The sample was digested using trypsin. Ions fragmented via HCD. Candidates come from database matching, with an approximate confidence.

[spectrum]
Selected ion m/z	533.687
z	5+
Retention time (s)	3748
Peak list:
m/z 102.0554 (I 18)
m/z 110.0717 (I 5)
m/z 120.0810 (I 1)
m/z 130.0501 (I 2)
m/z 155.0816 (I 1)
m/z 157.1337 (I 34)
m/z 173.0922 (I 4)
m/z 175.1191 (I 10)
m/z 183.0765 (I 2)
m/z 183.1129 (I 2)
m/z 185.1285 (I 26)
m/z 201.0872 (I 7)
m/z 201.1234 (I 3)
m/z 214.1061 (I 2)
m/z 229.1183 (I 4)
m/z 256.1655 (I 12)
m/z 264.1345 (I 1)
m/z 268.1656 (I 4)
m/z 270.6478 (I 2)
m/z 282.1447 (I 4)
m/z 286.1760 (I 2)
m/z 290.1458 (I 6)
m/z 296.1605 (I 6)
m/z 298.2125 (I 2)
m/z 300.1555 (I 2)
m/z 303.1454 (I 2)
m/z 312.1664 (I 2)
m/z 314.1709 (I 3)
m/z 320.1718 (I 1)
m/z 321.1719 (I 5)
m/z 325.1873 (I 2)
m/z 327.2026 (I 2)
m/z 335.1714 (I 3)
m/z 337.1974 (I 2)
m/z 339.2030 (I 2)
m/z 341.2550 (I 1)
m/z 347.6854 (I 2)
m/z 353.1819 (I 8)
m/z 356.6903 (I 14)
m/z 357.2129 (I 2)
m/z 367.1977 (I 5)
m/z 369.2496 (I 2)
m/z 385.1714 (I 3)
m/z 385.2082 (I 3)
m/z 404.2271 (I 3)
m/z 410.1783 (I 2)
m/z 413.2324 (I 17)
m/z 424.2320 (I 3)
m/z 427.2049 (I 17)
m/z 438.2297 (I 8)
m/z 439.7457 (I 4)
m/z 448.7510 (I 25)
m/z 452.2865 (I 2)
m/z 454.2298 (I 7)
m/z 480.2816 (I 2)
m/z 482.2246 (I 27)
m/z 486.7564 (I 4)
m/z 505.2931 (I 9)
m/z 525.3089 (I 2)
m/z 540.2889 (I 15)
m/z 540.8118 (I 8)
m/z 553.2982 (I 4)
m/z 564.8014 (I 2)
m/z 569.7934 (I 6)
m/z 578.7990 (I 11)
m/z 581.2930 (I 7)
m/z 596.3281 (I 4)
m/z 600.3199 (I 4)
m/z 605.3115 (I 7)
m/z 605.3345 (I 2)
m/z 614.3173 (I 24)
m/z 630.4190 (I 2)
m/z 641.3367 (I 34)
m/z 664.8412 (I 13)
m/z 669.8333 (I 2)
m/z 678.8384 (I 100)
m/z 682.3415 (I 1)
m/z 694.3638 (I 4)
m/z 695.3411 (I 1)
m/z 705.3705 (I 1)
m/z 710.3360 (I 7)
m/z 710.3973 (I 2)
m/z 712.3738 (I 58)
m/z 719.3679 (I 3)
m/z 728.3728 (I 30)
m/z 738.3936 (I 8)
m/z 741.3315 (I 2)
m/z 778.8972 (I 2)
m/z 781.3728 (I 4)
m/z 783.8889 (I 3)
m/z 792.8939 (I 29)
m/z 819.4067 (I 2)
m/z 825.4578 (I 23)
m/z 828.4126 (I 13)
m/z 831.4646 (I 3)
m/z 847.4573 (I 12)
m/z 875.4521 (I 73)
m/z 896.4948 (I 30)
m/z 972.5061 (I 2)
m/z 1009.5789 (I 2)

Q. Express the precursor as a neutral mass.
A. The expression (m/z − 1.00728) × 5 evaluates to 2663.399 Da.

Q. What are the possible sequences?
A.
1) YRLSFAHPPSAEVEAIALATLHDR	0.99

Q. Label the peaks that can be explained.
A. 102.0554 is imm. E, 110.0717 is imm. H, 120.0810 is imm. F, 155.0816 is internal AT-H2O, 157.1337 is internal AI-CO, 173.0922 is internal AT, 175.1191 is y1+, 183.0765 is internal AE-H2O, 183.1129 is internal LS-H2O, 185.1285 is internal AI, 201.0872 is internal AE, 201.1234 is internal LS, 214.1061 is y3++, 229.1183 is internal EV, 256.1655 is internal AIA, 264.1345 is internal PPS-H2O, 268.1656 is internal LAT-H2O, 270.6478 is y4++, 282.1447 is internal PPS, 286.1760 is internal LAT, 290.1458 is y2+, 296.1605 is internal EAI-H2O, 298.2125 is internal IAL, 300.1555 is internal AEV, 303.1454 is b2-NH3+, 312.1664 is y5-H2O++, 314.1709 is internal EAI, 320.1718 is b2+, 321.1719 is y5++, 337.1974 is y9+++, 347.6854 is y6-H2O++, 353.1819 is internal PPSA, 356.6903 is y6++, 357.2129 is internal ALAT, 369.2496 is internal AIAL, 385.1714 is internal PSAE, 385.2082 is internal EAIA, 404.2271 is y7-H2O++, 410.1783 is y3-NH3+, 413.2324 is y7++, 427.2049 is y3+, 438.2297 is b7++, 439.7457 is y8-H2O++, 448.7510 is y8++, 482.2246 is internal PPSAE, 486.7564 is b8++, 505.2931 is y9++, 540.2889 is y4+, 540.8118 is y10++, 569.7934 is b10-H2O++, 578.7990 is b10++, 581.2930 is internal PPSAEV, 596.3281 is y11-H2O++, 605.3115 is b11-H2O++, 605.3345 is y11++, 614.3173 is b11++, 641.3367 is y5+, 669.8333 is b12-H2O++, 678.8384 is b12++, 694.3638 is y6-H2O+, 695.3411 is y6-NH3+, 710.3973 is a6+, 712.3738 is y6+, 719.3679 is b13-H2O++, 728.3728 is b13++, 738.3936 is b6+, 783.8889 is b14-H2O++, 792.8939 is b14++, 819.4067 is b15-H2O++, 825.4578 is y7+, 828.4126 is b15++, 847.4573 is a7+, 875.4521 is b7+, 896.4948 is y8+, 972.5061 is b8+, 1009.5789 is y9+

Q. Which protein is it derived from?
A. Phosphoribosylformylglycinamidine synthase (PFAS, O15067), residues 125 to 148.